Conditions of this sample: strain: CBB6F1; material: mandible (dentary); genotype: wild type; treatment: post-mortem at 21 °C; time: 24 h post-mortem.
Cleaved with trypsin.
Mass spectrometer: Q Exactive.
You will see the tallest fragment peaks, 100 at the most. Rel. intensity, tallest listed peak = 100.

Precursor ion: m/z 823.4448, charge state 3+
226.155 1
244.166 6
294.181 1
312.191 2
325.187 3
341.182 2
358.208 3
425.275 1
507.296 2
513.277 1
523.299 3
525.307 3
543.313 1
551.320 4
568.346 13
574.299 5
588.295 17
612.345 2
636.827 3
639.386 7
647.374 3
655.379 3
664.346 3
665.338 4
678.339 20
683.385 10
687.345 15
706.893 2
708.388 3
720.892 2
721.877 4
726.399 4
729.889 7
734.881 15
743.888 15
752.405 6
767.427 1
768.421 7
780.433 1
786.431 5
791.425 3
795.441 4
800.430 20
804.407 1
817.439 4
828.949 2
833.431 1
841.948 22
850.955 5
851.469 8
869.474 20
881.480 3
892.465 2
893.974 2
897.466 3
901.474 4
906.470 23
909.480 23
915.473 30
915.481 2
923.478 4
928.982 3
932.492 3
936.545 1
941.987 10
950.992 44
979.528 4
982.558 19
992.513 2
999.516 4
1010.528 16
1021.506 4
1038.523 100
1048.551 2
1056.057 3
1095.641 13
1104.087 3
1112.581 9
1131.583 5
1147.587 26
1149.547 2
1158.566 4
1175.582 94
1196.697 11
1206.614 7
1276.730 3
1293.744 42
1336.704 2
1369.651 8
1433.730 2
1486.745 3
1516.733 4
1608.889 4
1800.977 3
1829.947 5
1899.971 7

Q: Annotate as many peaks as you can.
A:
  244.166 y2 +PK
  358.208 y3 +N
  568.346 y5 +PL
  639.386 y6 +A
  768.421 y7 +E
  869.474 y8 +T
  982.558 y9 +L
  1095.641 y10 +L
  1196.697 y11 +T
  1293.744 y12 +P
  647.374 y12++
  928.982 y17++
  513.277 b4
  612.345 b5 +V
  683.385 b6 +A
  780.433 b7 +P
  909.480 b8 +E
  1038.523 b9 +E
  1175.582 b10 +H
  588.295 b10++
  636.827 b11++ +P
  687.345 b12++ +T
  743.888 b13++ +L
  800.430 b14++ +L
  850.955 b15++ +T
  1829.947 b16 +E
  915.473 b16++
  950.992 b17++ +A
  999.516 b18++ +P
  1056.057 b19++ +L
  226.155 y2-H2O
  341.182 y3-NH3
  551.320 y5-NH3
  851.469 y8-H2O
  1276.730 y12-NH3
  706.893 y13-H2O++
  1021.506 b9-NH3
  1158.566 b10-NH3
  678.339 b12-H2O++
  734.881 b13-H2O++
  791.425 b14-H2O++
  841.948 b15-H2O++
  906.470 b16-H2O++
  941.987 b17-H2O++
  1104.087 b20-H2O++
  881.480 a8
  1010.528 a9
  1147.587 a10
  817.439 precursor-H2O+++
  294.181 int PTL-H2O
  312.191 int PTL
  325.187 int PLN
  425.275 int PTLL

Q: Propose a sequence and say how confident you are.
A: NELRVAPEEHPTLLTEAPLNPK
Certainty: 0.99

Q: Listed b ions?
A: b4, b5, b6, b7, b8, b9, b10, b11, b12, b13, b14, b15, b16, b17, b18 and b19.

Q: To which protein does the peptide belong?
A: Actin, alpha skeletal muscle (Acta1, P68134), residues 94 to 115 (other genes whose proteins hold it: 4).